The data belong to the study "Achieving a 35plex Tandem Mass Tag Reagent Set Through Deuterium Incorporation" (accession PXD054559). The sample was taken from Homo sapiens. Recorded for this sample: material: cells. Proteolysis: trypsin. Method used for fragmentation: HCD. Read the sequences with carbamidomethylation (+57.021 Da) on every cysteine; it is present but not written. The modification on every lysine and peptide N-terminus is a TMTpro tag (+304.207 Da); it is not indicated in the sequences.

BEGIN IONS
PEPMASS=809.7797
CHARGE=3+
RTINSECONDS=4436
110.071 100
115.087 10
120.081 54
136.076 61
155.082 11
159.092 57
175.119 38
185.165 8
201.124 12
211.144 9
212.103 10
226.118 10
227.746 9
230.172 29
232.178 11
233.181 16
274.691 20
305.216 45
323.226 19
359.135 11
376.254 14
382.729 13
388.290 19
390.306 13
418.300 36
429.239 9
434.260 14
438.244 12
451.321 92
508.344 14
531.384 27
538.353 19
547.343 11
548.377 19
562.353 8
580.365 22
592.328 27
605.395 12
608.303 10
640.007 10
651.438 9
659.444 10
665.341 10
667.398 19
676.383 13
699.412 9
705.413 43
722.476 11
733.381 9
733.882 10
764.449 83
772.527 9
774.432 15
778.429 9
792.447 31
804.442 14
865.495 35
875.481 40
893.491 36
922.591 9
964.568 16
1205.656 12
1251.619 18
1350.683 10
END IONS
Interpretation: ASEISTWDGVIVTPSEK [99%]
Modifications: only the fixed ones | Precursor error: -0.7 ppm | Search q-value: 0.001 | From protein: Interleukin enhancer-binding factor 2 (ILF2, Q12905) | Position in protein: 340-356 | Organism: Homo sapiens | Cleavage: one end was not made by the enzyme | Residues whose order the peaks leave open: S2-E3, W7-G9
Fragment assignments:
159.092  W immonium
201.124  internal IS
305.216  tag ion
359.135  internal WDG
376.254  b1
382.729  y4^2
451.321  y1
562.353  y2-18
580.365  y2
592.328  b3
667.398  y3
705.413  b4
764.449  y4
774.432  b5-18
792.447  b5
865.495  y5
875.481  b6-18
893.491  b6
964.568  y6
1251.619  b9
1350.683  b10